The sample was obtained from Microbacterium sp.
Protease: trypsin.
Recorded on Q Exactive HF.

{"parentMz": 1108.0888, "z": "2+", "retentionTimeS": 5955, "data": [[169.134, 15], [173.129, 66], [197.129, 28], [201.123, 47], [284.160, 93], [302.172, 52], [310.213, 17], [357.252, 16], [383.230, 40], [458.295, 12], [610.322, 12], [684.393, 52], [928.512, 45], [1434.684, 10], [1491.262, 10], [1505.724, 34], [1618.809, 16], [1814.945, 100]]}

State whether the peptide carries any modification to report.
Negative.

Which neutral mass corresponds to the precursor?
2214.163 Da; that is (m/z − 1.00728) times 2.

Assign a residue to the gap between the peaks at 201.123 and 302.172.
The gap comes to 101.049. The residue that fits is threonine (T), residue mass 101.048.

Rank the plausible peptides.
SITVPVLANDYNPFPETPLK (high, 99%)

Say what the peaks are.
- 357.252: y3
- 458.295: y4
- 684.393: y6
- 928.512: y8
- 1434.684: y12
- 1505.724: y13
- 1618.809: y14
- 1814.945: y16
- 201.123: b2
- 302.172: b3
- 284.160: b3-H2O
- 383.230: b4-H2O
- 173.129: a2
- 169.134: internal VP-CO
- 197.129: internal VP
- 310.213: internal PVL
- 610.322: internal PVLAND

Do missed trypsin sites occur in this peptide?
Count: 0.

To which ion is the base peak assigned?
The peak at m/z 1814.945 is y16: the last 16 residues (PVLANDYNPFPETPLK), charge 1+.

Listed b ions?
b2 and b3.